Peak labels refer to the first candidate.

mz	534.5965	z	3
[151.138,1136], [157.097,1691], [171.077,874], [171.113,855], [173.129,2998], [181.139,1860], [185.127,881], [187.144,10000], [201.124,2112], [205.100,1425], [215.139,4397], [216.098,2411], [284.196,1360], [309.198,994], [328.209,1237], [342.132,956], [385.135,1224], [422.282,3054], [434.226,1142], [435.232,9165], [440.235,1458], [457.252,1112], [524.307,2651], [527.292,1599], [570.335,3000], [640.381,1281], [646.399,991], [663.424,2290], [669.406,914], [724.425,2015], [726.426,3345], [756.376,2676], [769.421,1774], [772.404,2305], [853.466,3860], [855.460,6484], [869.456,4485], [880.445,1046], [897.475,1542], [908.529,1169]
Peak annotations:
181.139  y1 +R[Label:13C(6)]
309.198  y2 +Q
422.282  y3 +I
663.424  y5 +QI
908.529  y8 +SSA
646.399  y5-17
205.100  a2
Call: TMDNMTSSAQIIQR[Label:13C(6)]
Chance of being right: 90%
PTMs: a heavy SILAC label on R14 | Formula: C57[13C]6H110N20O24S2 | Monoisotopic mass: 1600.7645 Da | Precursor error: +2.0 ppm | Protein: RNA-binding protein 7 (RBM7, Q9Y580) | Location: 120-133 | Taxon: Homo sapiens | Stretches of unproven order: T1-T6, S7-A9, Q10-I11

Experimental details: Sampled organism(s): Homo sapiens. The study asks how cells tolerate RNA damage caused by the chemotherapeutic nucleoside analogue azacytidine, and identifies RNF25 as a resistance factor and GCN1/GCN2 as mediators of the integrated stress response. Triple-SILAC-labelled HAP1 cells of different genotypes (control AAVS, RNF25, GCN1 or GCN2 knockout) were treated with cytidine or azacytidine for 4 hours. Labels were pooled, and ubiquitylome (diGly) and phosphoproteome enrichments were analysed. Digested with trypsin. Which instrument and fragmentation? Q Exactive Plus and HCD.